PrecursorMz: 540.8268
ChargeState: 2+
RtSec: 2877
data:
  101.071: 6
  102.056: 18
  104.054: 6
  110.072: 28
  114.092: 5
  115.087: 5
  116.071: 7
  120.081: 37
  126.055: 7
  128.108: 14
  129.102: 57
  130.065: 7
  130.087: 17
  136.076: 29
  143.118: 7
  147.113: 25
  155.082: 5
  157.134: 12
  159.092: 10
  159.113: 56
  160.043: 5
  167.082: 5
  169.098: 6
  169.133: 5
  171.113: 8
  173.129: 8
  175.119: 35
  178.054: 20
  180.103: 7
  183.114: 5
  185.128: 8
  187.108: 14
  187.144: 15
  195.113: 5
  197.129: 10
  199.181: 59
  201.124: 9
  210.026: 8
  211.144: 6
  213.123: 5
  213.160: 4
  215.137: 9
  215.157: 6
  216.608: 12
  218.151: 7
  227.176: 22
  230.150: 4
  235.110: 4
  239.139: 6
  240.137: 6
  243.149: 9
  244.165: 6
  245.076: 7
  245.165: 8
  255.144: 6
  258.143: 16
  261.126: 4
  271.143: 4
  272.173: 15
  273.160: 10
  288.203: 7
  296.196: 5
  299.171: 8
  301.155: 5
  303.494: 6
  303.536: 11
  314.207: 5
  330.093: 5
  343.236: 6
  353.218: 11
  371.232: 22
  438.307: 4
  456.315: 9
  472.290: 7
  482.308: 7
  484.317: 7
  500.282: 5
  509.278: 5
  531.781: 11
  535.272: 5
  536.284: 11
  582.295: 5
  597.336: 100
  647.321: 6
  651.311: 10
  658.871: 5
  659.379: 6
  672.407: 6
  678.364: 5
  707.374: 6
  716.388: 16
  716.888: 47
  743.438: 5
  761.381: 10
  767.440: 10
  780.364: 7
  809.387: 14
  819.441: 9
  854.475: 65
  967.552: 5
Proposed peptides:
1. LLSGIPEPVR - confident
Mods: none; Calculated monoisotopic mass: 1079.6339 Da; Precursor mass error: +4.8 ppm; Bond coverage: 7 of 9; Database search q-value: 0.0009; Order taken from the database: E7-V9
Fragment matches: 175.119 -> y1+ +R; 500.282 -> y4+ +EPV; 597.336 -> y5+ +P; 299.171 -> y5++; 767.440 -> y7+ +GI; 854.475 -> y8+ +S; 967.552 -> y9+ +L; 227.176 -> b2+ +LL; 314.207 -> b3+ +S; 371.232 -> b4+ +G; 484.317 -> b5+ +I; 296.196 -> b3-H2O+; 353.218 -> b4-H2O+; 199.181 -> a2+; 343.236 -> a4+; 456.315 -> a5+; 258.143 -> internal LSG; 102.056 -> E immonium

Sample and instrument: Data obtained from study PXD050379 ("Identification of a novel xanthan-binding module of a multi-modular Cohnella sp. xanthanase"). Taxon: Cohnella sp. Sample details: strain: 56 VKM B-36720; genome: JAZDQE000000000; material: culture supernatant (secretome); extract: in-gel tryptic digest. Protease used: trypsin. Instrument: Q Exactive HF (fragmentation by HCD).